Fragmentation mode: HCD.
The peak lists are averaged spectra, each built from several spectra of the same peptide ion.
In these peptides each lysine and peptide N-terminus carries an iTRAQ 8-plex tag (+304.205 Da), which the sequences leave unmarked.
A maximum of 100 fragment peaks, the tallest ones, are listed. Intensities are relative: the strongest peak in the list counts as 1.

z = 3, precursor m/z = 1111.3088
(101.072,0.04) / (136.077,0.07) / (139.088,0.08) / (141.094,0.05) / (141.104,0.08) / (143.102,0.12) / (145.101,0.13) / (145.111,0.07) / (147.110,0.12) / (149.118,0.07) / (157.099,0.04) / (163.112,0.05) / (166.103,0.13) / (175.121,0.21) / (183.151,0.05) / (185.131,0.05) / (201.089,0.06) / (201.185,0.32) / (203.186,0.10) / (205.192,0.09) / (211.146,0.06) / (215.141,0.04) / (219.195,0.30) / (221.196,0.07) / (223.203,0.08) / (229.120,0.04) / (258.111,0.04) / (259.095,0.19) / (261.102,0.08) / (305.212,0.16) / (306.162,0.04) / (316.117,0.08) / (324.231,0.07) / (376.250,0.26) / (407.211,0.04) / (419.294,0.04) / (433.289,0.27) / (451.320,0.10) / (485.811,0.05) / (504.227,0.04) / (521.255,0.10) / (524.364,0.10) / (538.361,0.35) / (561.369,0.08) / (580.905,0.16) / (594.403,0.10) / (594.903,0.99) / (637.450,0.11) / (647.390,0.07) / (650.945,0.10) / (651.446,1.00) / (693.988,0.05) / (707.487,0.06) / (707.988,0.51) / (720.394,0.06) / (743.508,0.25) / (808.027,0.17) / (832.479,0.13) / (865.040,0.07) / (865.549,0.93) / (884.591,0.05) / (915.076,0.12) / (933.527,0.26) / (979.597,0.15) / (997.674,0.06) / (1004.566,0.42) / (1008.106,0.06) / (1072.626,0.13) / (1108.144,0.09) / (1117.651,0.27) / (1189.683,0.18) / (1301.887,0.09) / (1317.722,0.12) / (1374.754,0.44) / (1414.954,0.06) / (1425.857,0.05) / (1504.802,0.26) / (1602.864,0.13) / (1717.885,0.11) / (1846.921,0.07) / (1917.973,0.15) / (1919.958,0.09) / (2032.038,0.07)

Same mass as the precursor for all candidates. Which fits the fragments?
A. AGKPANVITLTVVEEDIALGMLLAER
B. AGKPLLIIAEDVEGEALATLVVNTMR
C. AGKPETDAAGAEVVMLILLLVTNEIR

B, sequence AGKPLLIIAEDVEGEALATLVVNTMR.

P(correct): 99%
Marked peaks: b7²⁺ 651.45, b6²⁺ 594.90, b8²⁺ 707.99, y13 1374.75, y9 1004.57, b5²⁺ 538.36, b3²⁺ 433.29, y10 1117.65, b1 376.25, y8 933.53, b9²⁺ 743.51, y1 175.12, b10²⁺ 808.03, tag ion 305.21, b13²⁺ 979.60, y18 1917.97, y15 1602.86, b15²⁺ 1072.63, y7 832.48, b12²⁺ 915.08, y12 1317.72, y16 1717.89, y4 521.26, b16²⁺ 1108.14, b7 1301.89, int AED 316.12, y17 1846.92, int PLL 324.23, b14²⁺ 1008.11, int PL 211.15, b8 1414.95, int AE 201.09, int IA 185.13, int PL-CO 183.15, int GEA 258.11, int TL 215.14, int VE 229.12, y3 407.21, y2 306.16, y4-NH3 504.23